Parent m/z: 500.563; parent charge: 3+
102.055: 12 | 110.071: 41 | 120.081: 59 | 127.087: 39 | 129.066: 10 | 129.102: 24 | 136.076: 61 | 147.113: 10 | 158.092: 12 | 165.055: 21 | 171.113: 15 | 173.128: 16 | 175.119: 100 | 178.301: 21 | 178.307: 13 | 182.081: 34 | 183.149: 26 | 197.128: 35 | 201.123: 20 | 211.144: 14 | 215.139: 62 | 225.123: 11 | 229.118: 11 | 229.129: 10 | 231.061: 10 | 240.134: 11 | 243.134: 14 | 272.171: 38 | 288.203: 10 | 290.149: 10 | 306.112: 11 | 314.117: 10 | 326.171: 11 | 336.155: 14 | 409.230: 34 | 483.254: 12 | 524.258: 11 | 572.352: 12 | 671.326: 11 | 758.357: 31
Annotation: 175.119 y1 +R; 272.171 y2 +P; 409.230 y3 +H; 524.258 y4 +D; 671.326 y5 +F; 758.357 y6 +S; 158.092 y1-NH3; 171.113 a2; 326.171 int(PLD); 102.055 imm(E); 110.071 imm(H); 120.081 imm(F)
Candidate peptides:
* TPLDDAESFDHPR (almost certain, 99%)
Modifications: none
Elemental formula: C64H94N18O24
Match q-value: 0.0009
Protein match: glutaminase (O3P69_016770, A0AAW0SZF9)
Location: 992-1004
Organism: Scylla paramamosain
Measured neutral mass: 1498.667 Da

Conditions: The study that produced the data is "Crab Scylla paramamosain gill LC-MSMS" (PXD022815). Origin (species): Scylla paramamosain. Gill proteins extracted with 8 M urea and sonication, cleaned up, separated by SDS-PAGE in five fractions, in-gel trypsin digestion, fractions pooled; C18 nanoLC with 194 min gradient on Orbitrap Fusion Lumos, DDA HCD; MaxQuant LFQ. Digestion was done with trypsin. Instrument: Orbitrap Fusion Lumos (fragmentation by HCD).